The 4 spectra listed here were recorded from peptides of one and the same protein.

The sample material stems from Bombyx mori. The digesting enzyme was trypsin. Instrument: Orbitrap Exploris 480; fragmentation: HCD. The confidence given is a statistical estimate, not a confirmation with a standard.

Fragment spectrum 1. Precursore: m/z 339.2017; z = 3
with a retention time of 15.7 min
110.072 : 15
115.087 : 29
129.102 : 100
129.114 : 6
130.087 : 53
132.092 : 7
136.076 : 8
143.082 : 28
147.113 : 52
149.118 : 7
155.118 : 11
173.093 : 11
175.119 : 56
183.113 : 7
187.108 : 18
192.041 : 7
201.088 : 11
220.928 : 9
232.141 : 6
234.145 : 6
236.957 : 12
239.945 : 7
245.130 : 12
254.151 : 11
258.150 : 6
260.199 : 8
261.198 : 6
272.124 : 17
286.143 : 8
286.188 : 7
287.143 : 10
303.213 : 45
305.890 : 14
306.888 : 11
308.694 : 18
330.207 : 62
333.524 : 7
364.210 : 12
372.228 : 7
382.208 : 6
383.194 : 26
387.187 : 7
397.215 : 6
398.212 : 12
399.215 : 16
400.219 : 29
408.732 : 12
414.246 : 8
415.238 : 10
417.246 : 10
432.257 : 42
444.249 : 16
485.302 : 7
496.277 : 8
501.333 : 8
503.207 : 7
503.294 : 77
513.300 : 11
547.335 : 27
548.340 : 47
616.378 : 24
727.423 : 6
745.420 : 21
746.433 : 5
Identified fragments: 175.12 is y1 +R, 303.21 is y2 +K, 432.26 is y3 +E, 503.29 is y4 +A, 616.38 is y5 +I, 308.69 is y5(2+), 745.42 is y6 +E, 408.73 is y7(2+) +A, 444.25 is y8(2+) +A, 400.22 is b4, 513.30 is b5 +I, 286.19 is y2-NH3, 414.25 is y3-H2O, 364.21 is y6-H2O(2+), 183.11 is b2-NH3, 254.15 is b3-NH3, 382.21 is b4-H2O, 383.19 is b4-NH3, 496.28 is b5-NH3, 333.52 is p-NH3(3+), 272.12 is internal AAE, 129.11 is imm(R)
Likeliest peptide: KAAEIAEKR, near certain, 99%

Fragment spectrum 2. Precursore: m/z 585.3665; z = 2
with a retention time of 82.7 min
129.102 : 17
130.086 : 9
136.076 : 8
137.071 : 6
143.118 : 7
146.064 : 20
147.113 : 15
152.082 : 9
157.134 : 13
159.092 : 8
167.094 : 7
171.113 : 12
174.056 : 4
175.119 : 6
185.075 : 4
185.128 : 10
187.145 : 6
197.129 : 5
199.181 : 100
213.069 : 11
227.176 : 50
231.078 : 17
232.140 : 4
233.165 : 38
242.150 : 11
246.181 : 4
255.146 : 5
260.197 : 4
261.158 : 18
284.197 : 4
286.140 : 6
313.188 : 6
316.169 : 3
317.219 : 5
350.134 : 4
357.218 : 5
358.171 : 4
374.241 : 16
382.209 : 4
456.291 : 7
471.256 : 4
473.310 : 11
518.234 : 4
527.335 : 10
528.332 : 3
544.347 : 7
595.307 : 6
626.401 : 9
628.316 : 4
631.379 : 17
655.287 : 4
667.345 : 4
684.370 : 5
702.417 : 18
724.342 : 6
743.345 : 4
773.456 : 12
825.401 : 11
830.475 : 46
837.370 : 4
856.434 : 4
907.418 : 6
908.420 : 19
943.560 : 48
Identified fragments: 147.11 is y1 +K, 260.20 is y2 +L, 374.24 is y3 +N, 473.31 is y4 +V, 544.35 is y5 +A, 631.38 is y6 +S, 702.42 is y7 +A, 773.46 is y8 +A, 830.48 is y9 +G, 943.56 is y10 +L, 227.18 is b2 +II, 129.10 is y1-H2O, 130.09 is y1-NH3, 357.22 is y3-NH3, 199.18 is a2, 143.12 is internal LG-CO, 171.11 is internal LG, 242.15 is internal LGA, 284.20 is internal ILG, 313.19 is internal LGAA
Likeliest peptide: IILGAASAVNLK, near certain, 99%

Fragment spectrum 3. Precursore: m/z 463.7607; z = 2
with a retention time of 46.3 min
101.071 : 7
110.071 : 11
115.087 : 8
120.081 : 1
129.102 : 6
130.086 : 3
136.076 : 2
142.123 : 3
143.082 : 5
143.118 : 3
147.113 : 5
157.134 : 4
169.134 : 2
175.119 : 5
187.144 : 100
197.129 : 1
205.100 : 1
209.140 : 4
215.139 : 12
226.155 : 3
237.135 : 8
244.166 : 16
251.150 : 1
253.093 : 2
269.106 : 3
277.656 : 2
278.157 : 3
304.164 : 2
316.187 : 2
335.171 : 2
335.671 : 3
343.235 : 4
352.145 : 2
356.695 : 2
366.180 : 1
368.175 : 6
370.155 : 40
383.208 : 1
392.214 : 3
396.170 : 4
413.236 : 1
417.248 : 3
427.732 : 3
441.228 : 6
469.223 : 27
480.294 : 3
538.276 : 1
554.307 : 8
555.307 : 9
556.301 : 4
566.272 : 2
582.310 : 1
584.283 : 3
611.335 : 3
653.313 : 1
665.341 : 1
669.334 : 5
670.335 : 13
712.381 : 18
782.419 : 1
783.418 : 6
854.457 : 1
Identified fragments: 147.11 is y1 +K, 244.17 is y2 +P, 343.24 is y3 +V, 480.29 is y4 +H, 611.34 is y5 +M, 712.38 is y6 +T, 356.70 is y6(2+), 413.24 is y7(2+) +I, 215.14 is b2 +TI, 316.19 is b3 +T, 584.28 is b5 +MH, 129.10 is y1-H2O, 130.09 is y1-NH3, 226.16 is y2-H2O, 197.13 is b2-H2O, 566.27 is b5-H2O, 665.34 is b6-H2O, 187.14 is a2, 209.14 is internal HV-CO, 237.14 is internal HV, 269.11 is internal MH, 352.15 is internal TMH-H2O, 368.18 is internal MHV, 370.16 is internal TMH, 469.22 is internal TMHV, 110.07 is imm(H)
Likeliest peptide: TITMHVPK, near certain, 99%

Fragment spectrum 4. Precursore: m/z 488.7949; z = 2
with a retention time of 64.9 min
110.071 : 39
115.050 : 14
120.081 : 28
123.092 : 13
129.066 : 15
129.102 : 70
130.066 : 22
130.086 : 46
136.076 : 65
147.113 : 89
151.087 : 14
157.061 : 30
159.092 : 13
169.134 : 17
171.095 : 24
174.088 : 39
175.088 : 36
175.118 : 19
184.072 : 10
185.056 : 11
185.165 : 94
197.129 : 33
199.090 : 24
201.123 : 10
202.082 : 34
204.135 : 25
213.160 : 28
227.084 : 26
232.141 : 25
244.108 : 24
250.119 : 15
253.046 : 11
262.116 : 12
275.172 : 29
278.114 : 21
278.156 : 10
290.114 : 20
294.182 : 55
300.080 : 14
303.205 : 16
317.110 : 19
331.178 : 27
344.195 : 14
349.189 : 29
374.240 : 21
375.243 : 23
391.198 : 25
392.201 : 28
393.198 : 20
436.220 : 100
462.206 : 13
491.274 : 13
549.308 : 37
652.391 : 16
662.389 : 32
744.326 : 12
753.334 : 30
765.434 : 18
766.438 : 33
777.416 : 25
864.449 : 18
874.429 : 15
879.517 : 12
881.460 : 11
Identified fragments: 147.11 is y1 +K, 204.14 is y2 +G, 275.17 is y3 +A, 374.24 is y4 +V, 213.16 is b2 +VL, 129.10 is y1-H2O, 130.09 is y1-NH3, 185.17 is a2, 391.20 is internal LNY, 136.08 is imm(Y)
Likeliest peptide: VLNYIVAGK, near certain, 98%

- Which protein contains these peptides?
  Mitochondrial aldehyde dehydrogenase (692889, Q2F5Y9).

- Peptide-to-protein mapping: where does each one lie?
  IILGAASAVNLK (240-251), KAAEIAEKR (309-317), VLNYIVAGK (340-348), TITMHVPK (477-484).

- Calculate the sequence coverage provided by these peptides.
  In residues: 38 of 488, or 8%.